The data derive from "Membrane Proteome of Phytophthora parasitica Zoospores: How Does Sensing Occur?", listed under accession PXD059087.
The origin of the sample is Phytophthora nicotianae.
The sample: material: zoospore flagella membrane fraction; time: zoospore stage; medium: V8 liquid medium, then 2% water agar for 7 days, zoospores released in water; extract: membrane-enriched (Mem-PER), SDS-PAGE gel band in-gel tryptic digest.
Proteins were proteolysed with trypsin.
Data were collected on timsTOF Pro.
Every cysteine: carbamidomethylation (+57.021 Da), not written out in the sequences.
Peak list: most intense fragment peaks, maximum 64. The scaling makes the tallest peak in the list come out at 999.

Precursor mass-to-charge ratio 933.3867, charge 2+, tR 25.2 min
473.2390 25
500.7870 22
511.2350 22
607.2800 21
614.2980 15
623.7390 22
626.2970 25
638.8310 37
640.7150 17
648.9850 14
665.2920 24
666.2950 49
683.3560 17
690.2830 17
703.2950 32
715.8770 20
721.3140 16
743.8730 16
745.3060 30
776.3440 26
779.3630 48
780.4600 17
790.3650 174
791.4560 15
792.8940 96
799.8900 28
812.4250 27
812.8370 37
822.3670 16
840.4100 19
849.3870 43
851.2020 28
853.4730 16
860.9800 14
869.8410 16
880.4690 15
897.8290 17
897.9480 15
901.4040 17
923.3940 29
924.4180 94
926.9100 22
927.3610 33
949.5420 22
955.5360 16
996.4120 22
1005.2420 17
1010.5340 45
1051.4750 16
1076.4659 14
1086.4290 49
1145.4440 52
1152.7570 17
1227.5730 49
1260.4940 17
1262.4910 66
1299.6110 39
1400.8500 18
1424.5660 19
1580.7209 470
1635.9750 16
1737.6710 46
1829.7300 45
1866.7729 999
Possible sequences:
1. ELAEYDFAM[Oxidation]DCTGEAK (0.90)
Modified residues: oxidation on M9; Molecular formula: C78H116N18O31S2; Monoisotopic mass: 1864.7495 Da; Share of listed intensity explained: 7%; Order not fixed by the main ion series: E1-Y5, F7-A8, C11-K16
Matched peaks:
| m/z | ion |
|---|---|
| 665.2920 | y6+ |
| 703.2950 | b6-H2O+ |
| 721.3140 | b6+ |
| 927.3610 | y8+ |
| 1086.4290 | b9+ |
| 1145.4440 | y10+ |
| 1260.4940 | y11+ |